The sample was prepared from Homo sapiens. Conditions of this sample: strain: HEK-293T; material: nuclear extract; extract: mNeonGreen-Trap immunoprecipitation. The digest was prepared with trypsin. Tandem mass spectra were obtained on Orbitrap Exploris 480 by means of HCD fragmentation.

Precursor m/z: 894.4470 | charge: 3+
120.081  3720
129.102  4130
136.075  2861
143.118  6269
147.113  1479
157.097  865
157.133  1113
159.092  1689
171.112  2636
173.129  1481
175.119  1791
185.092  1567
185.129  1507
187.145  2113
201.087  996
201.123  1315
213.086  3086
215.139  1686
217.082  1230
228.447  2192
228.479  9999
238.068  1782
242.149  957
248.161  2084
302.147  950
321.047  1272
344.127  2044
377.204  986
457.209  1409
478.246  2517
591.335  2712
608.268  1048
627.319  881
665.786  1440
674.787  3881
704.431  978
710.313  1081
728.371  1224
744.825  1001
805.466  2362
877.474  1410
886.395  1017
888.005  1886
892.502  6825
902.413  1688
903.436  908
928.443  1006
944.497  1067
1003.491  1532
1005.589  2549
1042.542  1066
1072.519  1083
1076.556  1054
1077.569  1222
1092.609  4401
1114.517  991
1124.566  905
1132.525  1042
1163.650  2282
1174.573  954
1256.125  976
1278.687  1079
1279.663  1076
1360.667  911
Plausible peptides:
1. AVPDMLKDMATETDASLSTLLTETK (0.99)
Calculated monoisotopic mass: 2680.3187 Da; Intensity explained: 40%; Bond coverage: 15 of 24; From protein: Tudor and KH domain-containing protein (TDRKH, Q9Y2W6); Location: 504-528; Organism: Homo sapiens; Residues whose order the peaks leave open: A1-V2, P3-L6, K7-A10, T11-T13
Peak assignments: 129.102 = y1-H2O, 143.118 = a2, 147.113 = y1, 171.112 = b2, 248.161 = y2, 344.127 = internal PDM, 377.204 = y3, 457.209 = internal PDML, 478.246 = y4, 591.335 = y5, 627.319 = b6, 704.431 = y6, 805.466 = y7, 892.502 = y8, 1005.589 = y9, 1072.519 = b10, 1092.609 = y10, 1163.650 = y11, 1256.125 = y23²⁺, 1278.687 = y12